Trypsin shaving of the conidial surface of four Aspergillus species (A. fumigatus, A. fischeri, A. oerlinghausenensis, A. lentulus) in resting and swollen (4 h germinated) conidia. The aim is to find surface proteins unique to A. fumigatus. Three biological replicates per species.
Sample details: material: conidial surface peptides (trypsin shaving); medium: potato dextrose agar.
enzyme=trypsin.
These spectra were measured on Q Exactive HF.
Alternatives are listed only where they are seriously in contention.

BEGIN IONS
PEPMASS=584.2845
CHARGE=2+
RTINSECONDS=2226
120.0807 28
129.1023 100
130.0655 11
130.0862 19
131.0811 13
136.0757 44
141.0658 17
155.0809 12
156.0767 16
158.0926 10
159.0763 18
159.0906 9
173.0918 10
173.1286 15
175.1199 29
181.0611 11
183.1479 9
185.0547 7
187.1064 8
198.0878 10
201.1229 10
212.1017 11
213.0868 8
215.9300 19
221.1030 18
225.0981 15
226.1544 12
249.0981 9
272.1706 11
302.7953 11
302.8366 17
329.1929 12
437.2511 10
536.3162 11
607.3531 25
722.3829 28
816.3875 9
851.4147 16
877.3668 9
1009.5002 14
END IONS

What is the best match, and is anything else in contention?
ASGTEDAVRVY
Probability correct: 99%

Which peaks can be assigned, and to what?
a2 131.0811
Y immonium 136.0757
b2-H2O 141.0658
b2 159.0763
b3-H2O 198.0878
y3 437.2511
y4 536.3162
y5 607.3531
y6 722.3829
y7 851.4147
y9 1009.5002